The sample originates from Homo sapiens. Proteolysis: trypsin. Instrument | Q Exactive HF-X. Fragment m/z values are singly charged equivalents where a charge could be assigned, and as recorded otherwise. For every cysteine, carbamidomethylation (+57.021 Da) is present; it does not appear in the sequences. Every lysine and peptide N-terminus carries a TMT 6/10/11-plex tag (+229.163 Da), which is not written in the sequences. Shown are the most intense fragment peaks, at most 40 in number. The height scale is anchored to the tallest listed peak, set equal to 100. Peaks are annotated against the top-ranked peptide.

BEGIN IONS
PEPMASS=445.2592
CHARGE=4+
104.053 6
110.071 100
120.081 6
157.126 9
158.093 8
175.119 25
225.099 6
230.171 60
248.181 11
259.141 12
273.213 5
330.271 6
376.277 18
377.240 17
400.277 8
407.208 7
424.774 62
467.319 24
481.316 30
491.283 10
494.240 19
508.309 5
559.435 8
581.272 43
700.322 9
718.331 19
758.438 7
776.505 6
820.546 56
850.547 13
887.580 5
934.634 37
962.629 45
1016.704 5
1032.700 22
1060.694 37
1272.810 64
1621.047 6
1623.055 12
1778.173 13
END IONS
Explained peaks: 175.119 is y1; 407.208 is y3; 494.240 is y4; 581.272 is y5; 718.331 is y6; 377.240 is b1; 491.283 is b2; 424.774 is b3 2+; 481.316 is b4 2+; 1060.694 is b5; 158.093 is y1-NH3; 259.141 is y2-NH3; 700.322 is y6-H2O; 820.546 is a3; 1032.700 is a5; 225.099 is int. HS; 104.053 is imm. M; 110.071 is imm. H; 120.081 is imm. F; 230.171 is whole tag
What it could be:
- FNKIVHSSMTR, very strong, 99%
Explained intensity: 64%
Cleavages seen: 9 of 10
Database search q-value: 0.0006
Protein: Serine/threonine-protein phosphatase PGAM5, mitochondrial (PGAM5, Q96HS1)
Observed mass: 1777.008 Da
Order taken from the database: M9-T10